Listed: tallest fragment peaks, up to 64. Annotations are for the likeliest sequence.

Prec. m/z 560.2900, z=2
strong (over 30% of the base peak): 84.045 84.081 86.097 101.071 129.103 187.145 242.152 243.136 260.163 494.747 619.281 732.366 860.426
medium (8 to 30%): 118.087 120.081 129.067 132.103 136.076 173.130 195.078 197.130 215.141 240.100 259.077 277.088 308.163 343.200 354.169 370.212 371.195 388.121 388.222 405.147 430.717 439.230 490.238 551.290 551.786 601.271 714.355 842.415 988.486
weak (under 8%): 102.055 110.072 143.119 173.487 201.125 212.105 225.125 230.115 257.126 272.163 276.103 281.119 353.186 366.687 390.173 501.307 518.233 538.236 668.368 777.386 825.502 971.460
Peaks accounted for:
ion	m/z
y1 +I	132.10
y2 +Q	260.16
y3 +Q	388.22
y4 +L	501.31
y6 +M(+15.99)E	777.39
b2 +TL	215.14
b3 +Q	343.20
b4 +M(+15.99)	490.24
b5 +E	619.28
b6 +L	732.37
b7 +Q	860.43
b8 +Q	988.49
y2-H2O	242.15
y2-NH3	243.14
y3-H2O	370.21
y3-NH3	371.20
b2-H2O	197.13
b5-H2O	601.27
b6-CH4SO	668.37
b6-H2O	714.36
b7-H2O	842.42
b8-NH3	971.46
a2	187.15
parent-H2O++	551.29
parent-NH3++	551.79
int. QQ	257.13
int. M(+15.99)E-H2O	259.08
int. QM(+15.99)	276.10
int. M(+15.99)E	277.09
int. M(+15.99)EL	390.17
int. QM(+15.99)E	405.15
int. LQM(+15.99)E	518.23
imm(E-H2O)	84.05
imm(L/I)	86.10
imm(Q)	101.07
imm(E)	102.06
Peptide: TLQM(+15.99)ELQQI
Confidence: firm, 99%
Molecular formula: C47H82N12O17S | Calculated monoisotopic mass: 1118.5642 Da | Intensity explained: 70% | Measured neutral mass: 1118.565 Da | Residues whose order the peaks leave open: T1-L2

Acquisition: Sample from Homo sapiens. Conditions of this sample: run type: fraction series; strain: SK-N-MC expressing HLA-A*02:01; material: cells; health: Ewing sarcoma; treatment: interferon gamma; dose: 100 IU/mL; time: 24 h; extract: HLA class I peptides (bb7.2 immunoprecipitation); fraction: 3. Enzyme field: none; sample not digested. The instrument was Orbitrap Fusion, and the fragmentation method was HCD.